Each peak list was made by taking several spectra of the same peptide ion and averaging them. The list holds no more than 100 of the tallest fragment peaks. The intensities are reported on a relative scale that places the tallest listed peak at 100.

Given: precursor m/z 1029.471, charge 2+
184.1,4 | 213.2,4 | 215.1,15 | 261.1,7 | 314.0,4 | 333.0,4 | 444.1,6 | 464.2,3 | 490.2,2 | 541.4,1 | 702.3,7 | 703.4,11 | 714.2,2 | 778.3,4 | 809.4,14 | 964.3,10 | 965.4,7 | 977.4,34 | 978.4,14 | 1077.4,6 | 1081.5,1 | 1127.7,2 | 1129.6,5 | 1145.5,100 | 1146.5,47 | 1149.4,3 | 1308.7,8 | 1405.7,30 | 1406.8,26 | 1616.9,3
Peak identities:
333.0	y(3)
703.4	y(14)++
809.4	y(8)
977.4	y(10)
978.4	y(10) iso1
1081.5	b(9)
1127.7	y(12)-H2O
1145.5	y(12)
1146.5	y(12) iso1
1308.7	y(13)
1405.7	y(14)
1406.8	y(14) iso1
1616.9	y(16)
ID: YYDPNPYPAPAGYANAGTR (very likely)
Modifications: none
Chemical formula: C94H128N24O29
Intensity explained: 76%
Order not shown by the fragments: Y1-D3, P4-N5, P8-A9, P10-A11, G12-A16, G17-R19

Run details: In terms of species, the sample is from Zea mays. These are HCD spectra. Expect fragment mass errors of up to 0.5 m/z.